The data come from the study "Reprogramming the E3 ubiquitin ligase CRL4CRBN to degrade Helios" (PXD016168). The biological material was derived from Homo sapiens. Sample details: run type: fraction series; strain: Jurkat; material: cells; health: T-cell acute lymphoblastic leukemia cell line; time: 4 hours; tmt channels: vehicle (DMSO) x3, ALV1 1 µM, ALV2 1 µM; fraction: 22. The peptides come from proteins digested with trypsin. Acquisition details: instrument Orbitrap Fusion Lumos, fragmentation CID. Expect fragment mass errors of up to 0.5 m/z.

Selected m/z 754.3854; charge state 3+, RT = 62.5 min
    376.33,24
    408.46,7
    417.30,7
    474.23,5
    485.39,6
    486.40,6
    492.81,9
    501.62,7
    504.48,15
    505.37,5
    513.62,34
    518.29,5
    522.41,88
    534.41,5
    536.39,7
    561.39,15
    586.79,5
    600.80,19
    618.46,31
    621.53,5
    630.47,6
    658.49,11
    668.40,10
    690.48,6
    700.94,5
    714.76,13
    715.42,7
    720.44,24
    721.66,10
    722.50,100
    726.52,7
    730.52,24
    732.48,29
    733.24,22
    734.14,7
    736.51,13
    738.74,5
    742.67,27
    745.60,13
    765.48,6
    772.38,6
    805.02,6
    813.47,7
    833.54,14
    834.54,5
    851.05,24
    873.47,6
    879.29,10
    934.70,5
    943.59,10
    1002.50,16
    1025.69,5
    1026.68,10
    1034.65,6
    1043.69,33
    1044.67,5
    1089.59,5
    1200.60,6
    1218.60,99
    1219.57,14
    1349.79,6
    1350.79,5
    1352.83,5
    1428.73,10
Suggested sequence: [TMT6plex]-EYYSTESEPLTNGGQK[TMT6plex] 0.99
Mods: a TMT 6/10/11-plex tag on the N-terminus and a TMT 6/10/11-plex tag on K16
Elemental formula: C93[13C]8H155N21[15N]2O35
Error: +3.5 ppm
Cleavages seen: 12 of 15
From protein: Bridge-like lipid transfer protein family member 3B (BLTP3B, A0JNW5)
Protein positions: 771-786
Neutral mass: 2260.134 Da
Order not fixed by the main ion series: E1-S4
Annotation:
1218.60	b8
522.41	y8²⁺ or b2
513.62	y8-H2O²⁺
1043.69	y8
618.46	y4
732.48	y5
851.05	b13²⁺
376.33	y1
600.80	b8-H2O²⁺
1002.50	b6
504.48	y2
561.39	y3
1219.57	b8 13C
833.54	y6
745.60	y12²⁺
714.76	b10²⁺
736.51	y12-H2O²⁺
658.49	b9²⁺
879.29	b14²⁺
1026.68	y8-NH3
1428.73	b10
668.40	b3-NH3
417.30	y6²⁺
813.47	b12-H2O²⁺
486.40	y2-H2O
873.47	b5
772.38	b4
765.48	b11²⁺
1200.60	b8-H2O
630.47	y10²⁺
621.53	y10-H2O²⁺
505.37	y2 13C
1025.69	y8-H2O
834.54	y6 13C
1044.67	y8 13C
1089.59	b7